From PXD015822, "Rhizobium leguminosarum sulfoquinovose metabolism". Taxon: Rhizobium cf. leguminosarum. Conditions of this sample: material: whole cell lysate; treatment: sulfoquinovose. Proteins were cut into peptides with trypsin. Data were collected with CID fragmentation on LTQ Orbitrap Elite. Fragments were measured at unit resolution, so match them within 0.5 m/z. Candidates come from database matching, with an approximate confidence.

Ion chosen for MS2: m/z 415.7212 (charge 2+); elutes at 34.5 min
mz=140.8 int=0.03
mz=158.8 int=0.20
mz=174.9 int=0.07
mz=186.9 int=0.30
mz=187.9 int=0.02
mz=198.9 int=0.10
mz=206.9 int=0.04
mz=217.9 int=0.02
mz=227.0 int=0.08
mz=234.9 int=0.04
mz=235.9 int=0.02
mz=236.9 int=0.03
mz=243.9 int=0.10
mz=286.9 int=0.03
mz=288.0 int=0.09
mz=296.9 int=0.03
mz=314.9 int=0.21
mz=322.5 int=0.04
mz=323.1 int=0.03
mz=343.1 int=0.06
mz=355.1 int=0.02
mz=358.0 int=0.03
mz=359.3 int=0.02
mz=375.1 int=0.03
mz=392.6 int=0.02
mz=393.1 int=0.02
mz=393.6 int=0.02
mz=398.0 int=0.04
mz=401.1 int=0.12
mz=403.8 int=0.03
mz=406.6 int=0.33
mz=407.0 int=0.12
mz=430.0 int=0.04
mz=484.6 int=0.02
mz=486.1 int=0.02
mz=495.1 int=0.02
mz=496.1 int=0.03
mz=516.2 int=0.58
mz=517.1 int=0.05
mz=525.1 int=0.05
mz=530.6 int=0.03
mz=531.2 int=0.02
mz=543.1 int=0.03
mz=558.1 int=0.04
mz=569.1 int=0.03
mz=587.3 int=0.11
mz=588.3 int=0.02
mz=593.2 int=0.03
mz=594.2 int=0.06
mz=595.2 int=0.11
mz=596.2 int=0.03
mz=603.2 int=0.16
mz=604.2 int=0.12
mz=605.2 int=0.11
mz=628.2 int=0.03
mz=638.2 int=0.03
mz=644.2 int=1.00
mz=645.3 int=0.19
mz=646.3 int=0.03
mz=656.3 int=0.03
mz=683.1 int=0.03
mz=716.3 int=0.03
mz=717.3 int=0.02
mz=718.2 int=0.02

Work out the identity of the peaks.
a(2)	158.8
y(1)	174.9
b(2)	186.9
b(3)	243.9
y(2)	288.0
b(4)-H2O	296.9
b(4)	314.9
y(3)	401.1
p-H2O++	406.6
b(5)	430.0
y(4)	516.2
y(4) iso1	517.1
b(6)-H2O	525.1
b(6)	543.1
y(5)-H2O	569.1
y(5)	587.3
y(5) iso1	588.3
b(7)-H2O	638.2
y(6)	644.2
y(6) iso1	645.3
b(7)	656.3

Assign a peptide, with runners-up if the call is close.
DAGADILR
Match confidence: probable
Next best: nothing close

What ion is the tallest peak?
Identity of m/z 644.2: y(6) - the last 6 residues (GADILR), charge 1+.